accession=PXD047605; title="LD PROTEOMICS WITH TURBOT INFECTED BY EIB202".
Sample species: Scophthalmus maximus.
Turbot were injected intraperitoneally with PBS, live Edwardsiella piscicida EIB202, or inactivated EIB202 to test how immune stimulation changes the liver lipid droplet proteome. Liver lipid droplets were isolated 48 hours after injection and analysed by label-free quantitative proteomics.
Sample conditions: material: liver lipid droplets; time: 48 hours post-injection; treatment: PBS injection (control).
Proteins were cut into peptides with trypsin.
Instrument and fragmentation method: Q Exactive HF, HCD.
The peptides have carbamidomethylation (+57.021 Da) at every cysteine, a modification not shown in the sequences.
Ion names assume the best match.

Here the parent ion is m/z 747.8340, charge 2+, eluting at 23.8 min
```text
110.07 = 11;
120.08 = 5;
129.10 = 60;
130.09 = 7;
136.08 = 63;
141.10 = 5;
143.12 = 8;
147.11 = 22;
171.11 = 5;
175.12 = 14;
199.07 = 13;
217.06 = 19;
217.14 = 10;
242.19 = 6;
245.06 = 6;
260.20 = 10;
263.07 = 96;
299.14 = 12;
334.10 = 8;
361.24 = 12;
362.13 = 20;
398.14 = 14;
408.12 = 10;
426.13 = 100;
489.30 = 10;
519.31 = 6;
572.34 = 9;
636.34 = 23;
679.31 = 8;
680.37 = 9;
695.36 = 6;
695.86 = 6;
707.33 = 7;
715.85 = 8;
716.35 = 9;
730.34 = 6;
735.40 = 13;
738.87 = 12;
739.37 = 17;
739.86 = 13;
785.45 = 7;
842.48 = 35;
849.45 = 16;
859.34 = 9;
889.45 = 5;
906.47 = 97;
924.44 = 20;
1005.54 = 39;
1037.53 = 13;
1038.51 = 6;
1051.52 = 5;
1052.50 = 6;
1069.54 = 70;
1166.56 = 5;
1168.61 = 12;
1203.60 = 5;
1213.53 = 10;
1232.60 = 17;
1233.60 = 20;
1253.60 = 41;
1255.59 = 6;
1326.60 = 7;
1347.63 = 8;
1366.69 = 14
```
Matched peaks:
- 147.11: y1+ +K
- 260.20: y2+ +L
- 361.24: y3+ +T
- 489.30: y4+ +Q
- 636.34: y5+ +M(+15.99)
- 735.40: y6+ +V
- 849.45: y7+ +N
- 906.47: y8+ +G
- 1069.54: y9+ +Y
- 1232.60: y10+ +Y
- 1347.63: y11+ +D
- 263.07: b2+ +M(+15.99)D
- 426.13: b3+ +Y
- 129.10: y1-H2O+
- 130.09: y1-NH3+
- 572.34: y5-CH4SO+
- 785.45: y7-CH4SO+
- 842.48: y8-CH4SO+
- 889.45: y8-NH3+
- 1005.54: y9-CH4SO+
- 1051.52: y9-H2O+
- 1052.50: y9-NH3+
- 1168.61: y10-CH4SO+
- 199.07: b2-CH4SO+
- 245.06: b2-H2O+
- 362.13: b3-CH4SO+
- 408.12: b3-H2O+
- 398.14: a3+
- 136.08: Imm-Y
- 1233.60: y10+ 13C
Sequence: M(+15.99)DYYGNVM(+15.99)QTLK
Chance of being right: 99%
Chemical formula: C64H99N15O22S2 | Calculated mass: 1493.6531 Da | Mass error: +0.3 ppm | Matched intensity: 70% | Bonds covered: 11 of 11 | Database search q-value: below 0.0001 | Neutral mass: 1493.653 Da | Residues the ladder does not order: none
Another precursor seems to contribute: KISEIEDSAYLAR (2+, m/z 747.90): y1+ 175.12, b2+ 242.19, y8+ 924.44, y9+ 1037.53, y11+ 1253.60, y12+ 1366.69